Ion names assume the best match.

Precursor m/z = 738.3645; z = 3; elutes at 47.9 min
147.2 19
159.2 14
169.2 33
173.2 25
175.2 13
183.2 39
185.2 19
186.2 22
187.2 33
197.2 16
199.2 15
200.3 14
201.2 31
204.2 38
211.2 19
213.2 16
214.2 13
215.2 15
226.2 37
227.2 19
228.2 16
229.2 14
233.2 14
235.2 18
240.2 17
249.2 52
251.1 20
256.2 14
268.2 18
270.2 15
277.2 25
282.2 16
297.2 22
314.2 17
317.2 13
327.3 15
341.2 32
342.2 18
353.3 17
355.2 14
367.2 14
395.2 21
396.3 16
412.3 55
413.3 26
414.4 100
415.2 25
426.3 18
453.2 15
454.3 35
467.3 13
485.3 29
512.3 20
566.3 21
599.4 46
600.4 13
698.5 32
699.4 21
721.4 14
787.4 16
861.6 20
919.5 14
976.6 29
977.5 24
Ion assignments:
147.2: y_1 +K
204.2: y_2 +G
317.2: y_3 +I
159.2: y_3^2+
414.4: y_4 +P
485.3: y_5 +A
599.4: y_6 +N
698.5: y_7 +V
861.6: y_8 +Y
976.6: y_9 +D
277.2: b_2 +LY
226.2: b_4^2+ +SS
566.3: b_5 +D
186.2: y_2-18
187.2: y_2-17
249.2: a_2
415.2: y_4 isotope
600.4: y_6 isotope
Candidates:
* LYSSDPQADFLDYVNAPIGK | confident
Formula: C101H149N23O33
Calculated mass: 2212.0688 Da
Precursor error: +1.3 ppm
Share of listed intensity explained: 39%
Backbone bonds with an ion: 12 of 19
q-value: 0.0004
Measured neutral mass: 2212.072 Da
Specificity: one end was not made by the enzyme

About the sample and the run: The material is from Apis mellifera. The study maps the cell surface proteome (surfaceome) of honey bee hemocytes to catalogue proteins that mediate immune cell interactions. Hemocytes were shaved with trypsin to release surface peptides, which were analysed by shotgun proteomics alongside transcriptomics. Sample details: material: hemocytes; extract: cell-surface tryptic shaving peptides. Proteins were digested with trypsin. The instrument in this experiment was Orbitrap Exploris 240; ions were fragmented by HCD. Fragments were measured at unit resolution, so match them within 0.5 m/z.